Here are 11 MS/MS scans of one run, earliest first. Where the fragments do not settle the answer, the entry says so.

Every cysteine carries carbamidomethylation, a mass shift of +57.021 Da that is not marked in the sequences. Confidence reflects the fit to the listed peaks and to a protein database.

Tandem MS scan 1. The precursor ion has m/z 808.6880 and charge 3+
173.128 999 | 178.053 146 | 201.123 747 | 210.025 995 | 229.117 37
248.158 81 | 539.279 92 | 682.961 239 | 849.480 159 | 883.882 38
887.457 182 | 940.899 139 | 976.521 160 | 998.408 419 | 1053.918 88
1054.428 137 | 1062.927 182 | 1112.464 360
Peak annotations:
173.128,a2
201.123,b2
229.117,int. VE
248.158,y2
883.882,y15(2+)
940.899,y16(2+)
998.408,y17(2+)
1053.918,y18-H2O(2+)
1054.428,y18-NH3(2+)
1062.927,y18(2+)
1112.464,y19(2+)
Best candidate: TVVEN(deam)NCSCGSEHETMQVLTK (confidence 0.75) / TVVENN(deam)CSCGSEHETMQVLTK (confidence 0.10) / anything else (confidence 0.15)

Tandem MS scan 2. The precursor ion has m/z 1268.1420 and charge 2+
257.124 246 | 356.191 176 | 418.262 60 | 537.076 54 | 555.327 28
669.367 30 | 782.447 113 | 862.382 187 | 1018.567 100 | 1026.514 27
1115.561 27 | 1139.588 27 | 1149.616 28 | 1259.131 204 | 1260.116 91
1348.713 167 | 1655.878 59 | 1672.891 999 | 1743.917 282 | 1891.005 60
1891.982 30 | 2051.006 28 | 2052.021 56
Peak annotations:
257.124,b3
356.191,b4
418.262,y4
555.327,y5
669.367,y6
782.447,y7
862.382,b8
1018.567,y9
1115.561,b20(2+)
1139.588,y20(2+)
1149.616,y10
1259.131,prec-NH3(2+)
1348.713,y12
1655.878,y15-NH3
1672.891,y15
1743.917,y16
1891.005,y17
2051.006,y18
2052.021,y18 isotope
Best candidate: GAQVQCFAPNIAQMHVINHLTGK isolated at M+1 (confidence 0.99)
Elemental formula: C110H176N34O31S2 | Bonds covered: 14 of 22 | Order taken from the database: G1-Q3, P9-I11, A12-Q13, H15-V16, T21-K23

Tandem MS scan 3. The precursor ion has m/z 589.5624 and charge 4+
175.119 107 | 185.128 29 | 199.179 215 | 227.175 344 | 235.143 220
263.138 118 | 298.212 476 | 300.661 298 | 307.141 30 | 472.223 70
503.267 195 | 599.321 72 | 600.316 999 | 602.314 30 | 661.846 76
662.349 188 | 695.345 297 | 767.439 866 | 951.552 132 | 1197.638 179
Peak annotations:
185.128,b2
300.661,y5(2+)
307.141,y2
503.267,y4
599.321,b11(2+)
600.316,y5
1197.638,b11
Best candidate: IADEAKLDLVEISADAVPPVCK isolated at M+2 (confidence 0.60) / anything else (confidence 0.40)

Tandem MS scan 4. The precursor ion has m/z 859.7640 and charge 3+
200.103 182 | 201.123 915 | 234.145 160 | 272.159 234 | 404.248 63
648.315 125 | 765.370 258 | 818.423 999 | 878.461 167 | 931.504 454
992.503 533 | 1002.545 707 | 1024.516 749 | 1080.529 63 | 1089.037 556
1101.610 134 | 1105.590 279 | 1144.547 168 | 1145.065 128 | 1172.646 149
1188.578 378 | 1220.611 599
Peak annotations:
200.103,int. AQ
201.123,b2
234.145,y2
272.159,b3
404.248,y4
648.315,y6
818.423,y8
931.504,y9
1002.545,y10
1024.516,y20(2+)
1080.529,y21-NH3(2+)
1089.037,y21(2+)
1101.610,y11
1144.547,y22-NH3(2+)
1172.646,y12
1188.578,y23(2+)
Best candidate: SLAQEGMEDLDSKAVALGIEDAVSK isolated at M+1 (confidence 0.99)
Elemental formula: C108H182N28O42S | Bonds covered: 12 of 24 | Order taken from the database: S1-L2, G6-K13, G18-I19, E20-D21, A22-V23, S24-K25

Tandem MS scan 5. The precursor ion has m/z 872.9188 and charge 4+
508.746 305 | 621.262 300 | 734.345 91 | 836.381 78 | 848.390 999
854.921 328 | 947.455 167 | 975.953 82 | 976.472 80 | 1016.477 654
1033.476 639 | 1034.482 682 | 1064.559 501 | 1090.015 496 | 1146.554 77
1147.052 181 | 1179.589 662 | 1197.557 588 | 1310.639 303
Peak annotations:
508.746,b9-H2O(2+)
621.262,b5
734.345,b6
848.390,b7
854.921,y15(2+)
947.455,b8
975.953,y17(2+)
1016.477,b9-H2O
1033.476,y18(2+)
1034.482,b9
1064.559,y9
1090.015,y19(2+)
1146.554,y20(2+)
1147.052,y20(2+) isotope
1179.589,y10
1197.557,b10
1310.639,b11
Best candidate: RGEYDLNVSYLIDNQSGQAWN(deam)GNMFAQLKR (confidence 0.85) / anything else (confidence 0.15)
Elemental formula: C152H230N44O49S | Bonds covered: 12 of 29 | Order taken from the database: R1-D5, N14-Q15, S16-W20, G22-R30

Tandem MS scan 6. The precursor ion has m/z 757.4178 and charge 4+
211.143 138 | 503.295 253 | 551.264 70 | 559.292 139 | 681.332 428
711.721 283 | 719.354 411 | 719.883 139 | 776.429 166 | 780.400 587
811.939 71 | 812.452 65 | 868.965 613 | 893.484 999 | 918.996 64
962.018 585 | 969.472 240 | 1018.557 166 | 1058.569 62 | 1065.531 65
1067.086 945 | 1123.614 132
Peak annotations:
211.143,int. LP
503.295,y4
681.332,b5
711.721,y19(3+)
719.883,y12(2+)
776.429,y13(2+)
780.400,b6
811.939,y14(2+)
868.965,y15(2+)
893.484,b7
962.018,y17(2+)
969.472,y8
1018.557,y18(2+)
1058.569,y19-NH3(2+)
1065.531,y9-NH3
1067.086,y19(2+)
1123.614,y20(2+)
Best candidate: KQYNFVLPLSVNALLDKLAEEHQLSR isolated at M+1 (confidence 0.90)
Elemental formula: C137H221N37O40 | Bonds covered: 11 of 25 | Order taken from the database: K1-F5, S10-V11, L15-L18, A19-H22, Q23-R26

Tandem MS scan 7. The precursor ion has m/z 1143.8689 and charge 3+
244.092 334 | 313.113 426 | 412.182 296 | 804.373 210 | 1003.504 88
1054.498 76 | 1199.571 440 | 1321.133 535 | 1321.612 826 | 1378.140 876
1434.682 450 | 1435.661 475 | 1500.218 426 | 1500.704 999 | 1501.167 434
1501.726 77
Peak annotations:
244.092,b2
313.113,b3-H2O
412.182,b4-H2O
804.373,y13(2+)
1199.571,y20(2+)
1321.133,y22(2+)
1378.140,y23(2+)
1434.682,y24(2+)
1500.218,y25(2+)
Best candidate: NESVMLNGWYQGLSELPEGTELDRAYWDR isolated at M+1 (confidence 0.90)
Elemental formula: C151H222N40O50S | Bonds covered: 7 of 28 | Order taken from the database: N1-E2, S3-V4, G8-W9, Y10-L16, P17-R29

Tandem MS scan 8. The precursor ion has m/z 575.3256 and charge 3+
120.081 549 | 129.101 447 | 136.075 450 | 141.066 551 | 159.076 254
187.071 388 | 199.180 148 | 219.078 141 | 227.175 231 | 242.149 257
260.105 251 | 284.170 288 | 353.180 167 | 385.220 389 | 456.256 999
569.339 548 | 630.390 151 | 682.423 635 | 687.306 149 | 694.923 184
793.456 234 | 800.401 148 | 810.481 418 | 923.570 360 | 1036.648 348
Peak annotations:
129.101,y1-H2O
159.076,a2
187.071,b2
199.180,int. LL-CO
227.175,int. LL
242.149,int. QL
260.105,int. MQ
284.170,y2
385.220,y3
456.256,y4
569.339,y5
630.390,y11-H2O(2+)
682.423,y6
687.306,b6
793.456,y7-NH3
800.401,b7
810.481,y7
923.570,y8
1036.648,y9
Best candidate: ADMQQLLLQLIATHK isolated at M+1 (confidence 0.99)
Elemental formula: C76H131N21O22S | Bonds covered: 9 of 14 | Order taken from the database: A1-D2, M3-L6, H14-K15

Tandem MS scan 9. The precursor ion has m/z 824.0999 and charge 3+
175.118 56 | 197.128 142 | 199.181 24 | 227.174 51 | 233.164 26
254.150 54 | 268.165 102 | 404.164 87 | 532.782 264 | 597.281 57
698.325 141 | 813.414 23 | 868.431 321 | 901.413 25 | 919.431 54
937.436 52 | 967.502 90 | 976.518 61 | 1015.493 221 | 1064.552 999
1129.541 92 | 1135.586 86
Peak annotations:
175.118,y1
197.128,int. PV
233.164,a2
254.150,int. PVG
268.165,int. PVA
532.782,y10(2+)
597.281,y5
698.325,y6
868.431,y8
967.502,y9
1064.552,y10
1135.586,y11
Best candidate: LFDETLSM(ox)PVALAPVGLTGMYAR isolated at M+2 (confidence 0.90)
Elemental formula: C111H178N26O33S2 | Bonds covered: 7 of 22 | Order taken from the database: L1-L12, G16-L17, G19-A22

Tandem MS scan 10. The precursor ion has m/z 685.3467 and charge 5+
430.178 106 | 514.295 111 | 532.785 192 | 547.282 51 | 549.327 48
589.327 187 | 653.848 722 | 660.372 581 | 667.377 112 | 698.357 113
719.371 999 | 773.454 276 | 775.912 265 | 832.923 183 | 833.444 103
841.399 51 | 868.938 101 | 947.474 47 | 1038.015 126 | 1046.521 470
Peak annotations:
430.178,int. PTCA
532.785,y9(2+)
547.282,b5
549.327,y4
589.327,y10(2+)
653.848,y11(2+)
660.372,b6
719.371,y12(2+)
773.454,b7
775.912,y13(2+)
832.923,y14(2+)
947.474,y16(2+)
1038.015,y18-NH3(2+)
1046.521,y18(2+)
Best candidate: GKDVFIIQPTCAPTNDNLMELVVMADAFRR isolated at M+1 (confidence 0.90)
Elemental formula: C149H241N41O45S3 | Bonds covered: 12 of 29 | Order taken from the database: G1-F5, Q8-A12, P13-T14, N15-D16, V22-D26, A27-R30

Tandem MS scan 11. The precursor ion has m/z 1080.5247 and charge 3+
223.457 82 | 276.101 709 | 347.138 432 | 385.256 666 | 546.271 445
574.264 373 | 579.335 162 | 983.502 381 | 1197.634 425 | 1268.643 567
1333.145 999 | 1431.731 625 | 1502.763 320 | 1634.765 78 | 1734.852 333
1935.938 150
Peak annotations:
276.101,b2
347.138,b3
385.256,y3
546.271,a6
574.264,b6
579.335,y5
983.502,y8
1197.634,y10
1333.145,y23(2+)
1431.731,y12
1502.763,y13
1734.852,y15
Best candidate: M(ox)QAGGLPINWGYAETMAYATLQFEGHPIR isolated at M+1 (confidence 0.90)
Elemental formula: C146H216N38O42S2 | Bonds covered: 10 of 28 | Order taken from the database: M1-Q2, G4-L6, P7-E14, T15-M16, Y18-A19, T20-L21, Q22-E24, G25-H26, P27-R29

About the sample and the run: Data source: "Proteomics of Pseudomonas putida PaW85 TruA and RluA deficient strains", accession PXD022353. The analysed material came from Pseudomonas putida KT2440. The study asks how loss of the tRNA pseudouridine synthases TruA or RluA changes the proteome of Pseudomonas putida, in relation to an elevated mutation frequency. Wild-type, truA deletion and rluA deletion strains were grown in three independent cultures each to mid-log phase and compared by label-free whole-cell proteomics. Sample details: strain: PaW85 (KT2440 isogenic); material: whole cells; genotype: wild type; medium: M9 glucose + casamino acids; time: mid-log phase. Digestion: trypsin. MS used: LTQ Orbitrap XL.